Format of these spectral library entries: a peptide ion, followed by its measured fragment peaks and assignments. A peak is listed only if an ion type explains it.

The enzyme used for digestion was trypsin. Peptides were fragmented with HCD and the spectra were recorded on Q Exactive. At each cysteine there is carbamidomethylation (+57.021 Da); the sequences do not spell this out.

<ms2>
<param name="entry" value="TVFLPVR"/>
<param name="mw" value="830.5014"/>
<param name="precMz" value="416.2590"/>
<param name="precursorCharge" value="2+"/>
<mz>197.129 201.124 233.165 257.161 261.160 274.188 353.230 354.214 371.241 467.300 484.325 614.366 631.394 730.458</mz>
<intensity>15 38 10 6 5 3 3 40 39 4 19 2 100 2</intensity>
<ion>"int PV" "b2" "int FL-CO" "y2-NH3" "int FL" "y2" "y3-H2O" "y3-NH3" "y3" "y4-NH3" "y4" "y5-NH3" "y5" "y6"</ion>
</ms2>
Estimated confidence: 99%

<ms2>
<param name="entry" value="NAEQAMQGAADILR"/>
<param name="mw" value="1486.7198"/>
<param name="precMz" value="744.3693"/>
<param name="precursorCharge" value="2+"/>
<mz>186.088 240.098 258.110 288.203 297.120 298.104 311.137 315.131 329.145 331.144 401.288 425.179 426.162 443.188 497.203 514.226 516.311 587.355 658.386 715.412 825.457 826.446 843.470 974.510 1045.547 1156.588 1173.605 1302.655</mz>
<intensity>48 24 19 17 10 14 24 48 11 6 69 12 13 14 6 18 11 18 13 100 14 37 61 92 94 24 30 14</intensity>
<ion>"b2" "int EQ-H2O" "int EQ" "y2" "b3-H2O" "b3-NH3" "int AEQ-H2O" "b3" "int AEQ" "int QAM" "y3" "b4-H2O" "b4-NH3" "b4" "b5-NH3" "b5" "y4" "y5" "y6" "y7" "y8-H2O" "y8-NH3" "y8" "y9" "y10" "y11-NH3" "y11" "y12"</ion>
</ms2>
Estimated confidence: 99%

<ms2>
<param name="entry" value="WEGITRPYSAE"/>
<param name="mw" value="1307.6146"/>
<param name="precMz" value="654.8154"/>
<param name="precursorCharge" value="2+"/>
<mz>261.124 288.135 316.129 373.154 566.241 722.346 823.394 975.493 993.500 1104.538 1122.553</mz>
<intensity>5 12 10 9 10 6 34 10 100 18 34</intensity>
<ion>"int PY" "a2" "b2" "b3" "y5" "y6" "y7" "y9-H2O" "y9" "y10-H2O" "y10"</ion>
</ms2>
Estimated confidence: 99%